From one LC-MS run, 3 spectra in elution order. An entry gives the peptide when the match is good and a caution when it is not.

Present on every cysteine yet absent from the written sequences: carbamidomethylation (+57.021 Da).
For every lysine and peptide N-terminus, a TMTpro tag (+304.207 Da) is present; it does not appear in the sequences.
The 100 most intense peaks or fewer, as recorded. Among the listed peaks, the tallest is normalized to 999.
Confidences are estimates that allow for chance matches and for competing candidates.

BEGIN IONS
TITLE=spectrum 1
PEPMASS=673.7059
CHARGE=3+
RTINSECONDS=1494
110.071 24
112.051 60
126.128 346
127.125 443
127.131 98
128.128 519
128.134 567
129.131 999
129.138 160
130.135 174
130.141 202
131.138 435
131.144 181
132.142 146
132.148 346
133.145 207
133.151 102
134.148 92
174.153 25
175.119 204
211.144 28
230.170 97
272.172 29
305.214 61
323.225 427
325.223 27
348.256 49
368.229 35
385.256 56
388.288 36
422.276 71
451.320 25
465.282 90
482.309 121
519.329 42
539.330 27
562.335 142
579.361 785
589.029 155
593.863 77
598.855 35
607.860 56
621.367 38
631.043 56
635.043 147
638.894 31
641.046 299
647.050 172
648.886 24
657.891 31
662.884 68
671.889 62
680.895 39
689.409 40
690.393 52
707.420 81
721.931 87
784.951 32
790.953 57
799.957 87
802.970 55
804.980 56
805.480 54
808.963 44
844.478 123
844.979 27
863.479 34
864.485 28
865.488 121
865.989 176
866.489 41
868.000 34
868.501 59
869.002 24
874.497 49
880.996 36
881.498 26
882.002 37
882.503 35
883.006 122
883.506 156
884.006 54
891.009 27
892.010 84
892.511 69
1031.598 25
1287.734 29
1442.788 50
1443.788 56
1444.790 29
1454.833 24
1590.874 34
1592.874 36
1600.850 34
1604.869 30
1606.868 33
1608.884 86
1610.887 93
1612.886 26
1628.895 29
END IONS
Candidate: SSPS(+79.97)KHQPPPIR [45%]; else S(+79.97)SPSKHQPPPIR [30%]; else SS(+79.97)PSKHQPPPIR [25%]
Protein match: Dihydropyrimidinase-related protein 1 (CRMP1, Q14194)
Residues: 521-532
Fragment matches, taking the likeliest candidate:
110.071	immonium H
126.128	reporter ion
127.125	reporter ion
127.131	reporter ion
128.128	reporter ion
128.134	reporter ion
129.131	reporter ion
129.138	reporter ion
130.135	reporter ion
130.141	reporter ion
131.138	reporter ion
131.144	reporter ion
132.142	reporter ion
132.148	reporter ion
133.145	reporter ion
133.151	reporter ion
134.148	reporter ion
175.119	y1+
305.214	cleaved tag
368.229	y3-NH3+
385.256	y3+
465.282	y4-NH3+
482.309	y4+
539.330	b5-H3PO4++
562.335	y5-NH3+
579.361	y5+
607.860	b6-H3PO4++
638.894	y8++
641.046	parent-H3PO4+++
671.889	b7-H3PO4++
690.393	y6-NH3+
707.420	y6+
721.931	y10-H3PO4++
844.478	y7+
1443.788	y9+
1444.790	y9+ M+1

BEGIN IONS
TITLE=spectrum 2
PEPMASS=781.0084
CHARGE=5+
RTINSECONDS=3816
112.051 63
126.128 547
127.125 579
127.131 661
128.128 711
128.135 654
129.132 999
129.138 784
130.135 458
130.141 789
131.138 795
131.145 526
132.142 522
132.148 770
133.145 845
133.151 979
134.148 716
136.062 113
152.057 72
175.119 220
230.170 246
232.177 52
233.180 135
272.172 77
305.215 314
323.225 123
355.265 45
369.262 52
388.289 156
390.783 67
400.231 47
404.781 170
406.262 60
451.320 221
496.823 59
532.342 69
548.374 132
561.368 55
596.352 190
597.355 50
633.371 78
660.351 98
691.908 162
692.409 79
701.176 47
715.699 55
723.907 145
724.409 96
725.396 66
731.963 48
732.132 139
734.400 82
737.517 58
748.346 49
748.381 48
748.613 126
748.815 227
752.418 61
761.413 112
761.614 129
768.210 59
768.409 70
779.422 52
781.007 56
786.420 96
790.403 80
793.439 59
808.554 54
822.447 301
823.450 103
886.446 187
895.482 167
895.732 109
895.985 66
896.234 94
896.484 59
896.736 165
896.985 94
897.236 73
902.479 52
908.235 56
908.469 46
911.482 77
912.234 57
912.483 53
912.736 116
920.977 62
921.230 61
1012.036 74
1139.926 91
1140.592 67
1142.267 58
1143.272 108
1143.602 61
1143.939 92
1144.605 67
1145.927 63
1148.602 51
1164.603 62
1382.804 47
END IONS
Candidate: KAPSASDS(+79.97)DSKADSDGAKPEPVAM(+15.99)AR [30%]; else KAPSASDSDSKADS(+79.97)DGAKPEPVAM(+15.99)AR [25%]; else KAPSASDSDS(+79.97)KADSDGAKPEPVAM(+15.99)AR [25%]; else KAPSAS(+79.97)DSDSKADSDGAKPEPVAM(+15.99)AR [5%]
Protein match: Hepatoma-derived growth factor-related protein 2 (HDGFL2, Q7Z4V5)
Residues: 227-252
Fragment matches, taking the likeliest candidate:
126.128	reporter ion
127.125	reporter ion
127.131	reporter ion
128.128	reporter ion
128.135	reporter ion
129.132	reporter ion
129.138	reporter ion
130.135	reporter ion
130.141	reporter ion
131.138	reporter ion
131.145	reporter ion
132.142	reporter ion
132.148	reporter ion
133.145	reporter ion
133.151	reporter ion
134.148	reporter ion
175.119	y1+
305.215	cleaved tag
369.262	b1++
400.231	y4-CH4SO+
404.781	b2++
496.823	b4++
532.342	b5++
596.352	y6-CH4SO+
597.355	y6-CH4SO+ M+1
633.371	b7++
660.351	y6+
691.908	y11-CH4SO++
692.409	y11-CH4SO++ M+1
723.907	y11++
724.409	y11++ M+1
725.396	b9-H3PO4++
737.517	b1+
761.413	parent-H3PO4^5
761.614	parent-H3PO4^5 M+1
768.210	parent-CH4SO^5
768.409	parent-CH4SO^5 M+1
781.007	parent^5
808.554	b2+
822.447	y8-CH4SO+
823.450	y8-CH4SO+ M+1
886.446	y8+
1382.804	y11-CH4SO+

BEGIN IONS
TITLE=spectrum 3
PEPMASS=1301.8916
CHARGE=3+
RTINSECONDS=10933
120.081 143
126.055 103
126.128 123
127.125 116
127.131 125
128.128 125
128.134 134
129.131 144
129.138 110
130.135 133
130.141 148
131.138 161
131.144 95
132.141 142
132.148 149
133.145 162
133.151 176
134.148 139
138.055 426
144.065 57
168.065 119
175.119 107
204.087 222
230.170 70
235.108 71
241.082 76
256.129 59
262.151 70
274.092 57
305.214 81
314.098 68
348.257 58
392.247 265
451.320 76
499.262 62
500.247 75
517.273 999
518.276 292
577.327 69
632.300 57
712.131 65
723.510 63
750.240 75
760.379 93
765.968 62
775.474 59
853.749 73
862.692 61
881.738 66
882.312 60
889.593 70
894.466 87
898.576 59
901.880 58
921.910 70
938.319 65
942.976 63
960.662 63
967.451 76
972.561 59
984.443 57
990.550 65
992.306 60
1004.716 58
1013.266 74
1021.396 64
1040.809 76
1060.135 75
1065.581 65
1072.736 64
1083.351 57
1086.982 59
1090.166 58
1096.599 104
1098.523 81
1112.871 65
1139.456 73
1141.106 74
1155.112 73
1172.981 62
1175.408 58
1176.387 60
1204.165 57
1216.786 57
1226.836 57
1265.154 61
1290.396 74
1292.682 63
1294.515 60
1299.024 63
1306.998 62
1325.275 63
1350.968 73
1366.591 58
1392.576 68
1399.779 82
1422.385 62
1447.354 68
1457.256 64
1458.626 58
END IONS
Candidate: SPSS(+79.97)DLDT(+79.97)DAEGDDFELLDQSELSQLDPASSR [20%]; else SPS(+79.97)SDLDT(+79.97)DAEGDDFELLDQSELSQLDPASSR [15%]; else SPSS(+79.97)DLDTDAEGDDFELLDQS(+79.97)ELSQLDPASSR [5%]; else SPS(+79.97)SDLDTDAEGDDFELLDQS(+79.97)ELSQLDPASSR [5%]
Fragment matches, taking the likeliest candidate:
120.081	immonium F
126.128	reporter ion
127.125	reporter ion
127.131	reporter ion
128.128	reporter ion
128.134	reporter ion
129.131	reporter ion
129.138	reporter ion
130.135	reporter ion
130.141	reporter ion
131.138	reporter ion
131.144	reporter ion
132.141	reporter ion
132.148	reporter ion
133.145	reporter ion
133.151	reporter ion
134.148	reporter ion
175.119	y1+
256.129	internal PAS
262.151	y2+
305.214	cleaved tag
392.247	b1+
499.262	y5-H2O+
500.247	y5-NH3+
517.273	y5+
518.276	y5+ M+1
632.300	y6+
760.379	b5-H3PO4+

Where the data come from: Sample species: Homo sapiens. Recorded for this sample: material: cortical organoids. Peptides were produced with trypsin as the protease. Setup: Orbitrap Fusion Lumos, HCD.